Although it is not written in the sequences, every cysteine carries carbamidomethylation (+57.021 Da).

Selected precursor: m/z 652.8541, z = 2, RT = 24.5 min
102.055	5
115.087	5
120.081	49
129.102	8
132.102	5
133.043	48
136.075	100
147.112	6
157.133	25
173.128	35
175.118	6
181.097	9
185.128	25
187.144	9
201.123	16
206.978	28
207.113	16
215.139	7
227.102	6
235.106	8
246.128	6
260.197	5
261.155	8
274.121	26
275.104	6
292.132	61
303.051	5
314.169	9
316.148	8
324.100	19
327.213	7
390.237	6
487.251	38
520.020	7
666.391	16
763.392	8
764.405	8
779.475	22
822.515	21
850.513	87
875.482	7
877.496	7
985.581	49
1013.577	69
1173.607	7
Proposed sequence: AVRPLELAYCL
P(correct): 0.99
Modified residues: only the fixed ones | Elemental formula: C59H97N15O16S | Calculated mass: 1303.6958 Da | Mass error: -1.7 ppm | Share of listed intensity explained: 68% | Backbone bonds with an ion: 6 of 10 | Protein match: Ubl carboxyl-terminal hydrolase 18 (USP18, Q9UMW8) | Residues: 117-127 | Neutral mass: 1303.694 Da | Termini: one end was not made by the enzyme
Ion assignments: 102.055 = Imm-E | 132.102 = y1 | 133.043 = Imm-C(cam) | 136.075 = Imm-Y | 157.133 = internal-LA-CO | 185.128 = internal-LA | 207.113 = internal-AY-CO | 235.106 = internal-AY | 274.121 = y2-H2O | 292.132 = y2 | 314.169 = internal-ELA | 324.100 = internal-YC | 327.213 = b3 | 390.237 = b7²⁺ | 666.391 = b6 | 779.475 = b7 | 822.515 = a8 | 850.513 = b8 | 985.581 = a9 | 1013.577 = b9 | 1173.607 = b10

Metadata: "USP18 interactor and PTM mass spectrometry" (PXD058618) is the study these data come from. Species: Homo sapiens. Conditions of this sample: strain: HEK293T; material: cells (immunoprecipitate gel band); extract: anti-FLAG immunoprecipitation. Proteins were subjected to digestion with trypsin. Fragmentation: HCD; instrument: Q Exactive HF.